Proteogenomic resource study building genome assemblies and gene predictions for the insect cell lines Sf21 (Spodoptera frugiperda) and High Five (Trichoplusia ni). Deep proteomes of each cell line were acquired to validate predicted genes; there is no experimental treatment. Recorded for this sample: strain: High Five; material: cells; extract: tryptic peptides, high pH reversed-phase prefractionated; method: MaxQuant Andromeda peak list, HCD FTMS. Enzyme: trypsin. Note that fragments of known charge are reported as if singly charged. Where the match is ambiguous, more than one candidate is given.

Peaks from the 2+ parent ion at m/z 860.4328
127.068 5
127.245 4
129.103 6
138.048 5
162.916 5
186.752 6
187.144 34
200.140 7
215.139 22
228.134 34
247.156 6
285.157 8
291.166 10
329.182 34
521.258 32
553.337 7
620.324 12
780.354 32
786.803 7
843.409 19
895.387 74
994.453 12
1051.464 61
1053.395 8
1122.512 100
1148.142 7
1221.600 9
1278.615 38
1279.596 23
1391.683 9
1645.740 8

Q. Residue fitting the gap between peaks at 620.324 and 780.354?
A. Measured gap 160.030 versus residue mass 160.031: a match to cysteine (C) with carbamidomethylation.

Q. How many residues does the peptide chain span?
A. Length: 17 residues.

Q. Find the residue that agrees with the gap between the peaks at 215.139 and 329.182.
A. Observed 114.043, residue mass 114.043, matched to asparagine (N).

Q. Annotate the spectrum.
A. 291.166 y3 +SGK; 521.258 y5 +TE; 620.324 y6 +V; 780.354 y7 +C[Carbamidomethyl]; 895.387 y8 +N[Deamidated]; 994.453 y9 +V; 1051.464 y10 +G; 1122.512 y11 +A; 1278.615 y13 +GV; 1391.683 y14 +L; 215.139 b2 +TL; 329.182 b3 +N; 129.103 y1-18; 187.144 a2; 200.140 internal LN-28; 228.134 internal LN; 285.157 internal NLG

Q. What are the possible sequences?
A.
1. TLNLGVAGVN[Deamidated]C[Carbamidomethyl]VTESGK (confidence 99%)

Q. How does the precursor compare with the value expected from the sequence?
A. Compared with the calculated m/z (860.4327), the error amounts to +0.1 ppm.

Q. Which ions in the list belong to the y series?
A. y3, y5, y6, y7, y8, y9, y10, y11, y13 and y14.

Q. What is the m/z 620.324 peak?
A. It is y6 at m/z 620.324: the last 6 residues (VTESGK), charge 1+.

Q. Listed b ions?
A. b2 and b3.